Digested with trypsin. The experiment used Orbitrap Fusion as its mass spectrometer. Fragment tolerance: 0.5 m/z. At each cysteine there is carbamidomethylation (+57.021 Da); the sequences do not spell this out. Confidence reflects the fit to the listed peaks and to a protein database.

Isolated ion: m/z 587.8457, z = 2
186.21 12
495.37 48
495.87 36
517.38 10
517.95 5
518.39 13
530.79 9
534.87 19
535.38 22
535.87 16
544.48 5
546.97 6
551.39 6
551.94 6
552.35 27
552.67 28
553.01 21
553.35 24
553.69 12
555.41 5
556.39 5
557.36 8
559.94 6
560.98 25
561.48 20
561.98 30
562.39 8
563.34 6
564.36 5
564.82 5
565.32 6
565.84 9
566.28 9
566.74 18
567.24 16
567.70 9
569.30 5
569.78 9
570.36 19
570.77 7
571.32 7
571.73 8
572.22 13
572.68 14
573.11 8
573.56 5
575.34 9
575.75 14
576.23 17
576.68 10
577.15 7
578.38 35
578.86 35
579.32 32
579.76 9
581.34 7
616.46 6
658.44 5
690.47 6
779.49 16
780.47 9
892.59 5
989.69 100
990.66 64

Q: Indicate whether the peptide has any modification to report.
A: No, none to report.

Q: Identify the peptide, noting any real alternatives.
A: GKPLYVGLAEK
ID confidence: confident
Alternatives: none

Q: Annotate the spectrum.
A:
mz,ion
186.21,b2
495.37,y9++
517.38,y5
578.86,p-H2O++
616.46,y6
658.44,b6
779.49,y7
780.47,y7 13C
892.59,y8
989.69,y9
990.66,y9 13C

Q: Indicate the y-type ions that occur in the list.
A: y5, y6, y7, y8 and y9.

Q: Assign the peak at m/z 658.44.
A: You are looking at b6 at m/z 658.44, which corresponds to the first 6 residues (GKPLYV), charge 1+.

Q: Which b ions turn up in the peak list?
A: b2 and b6.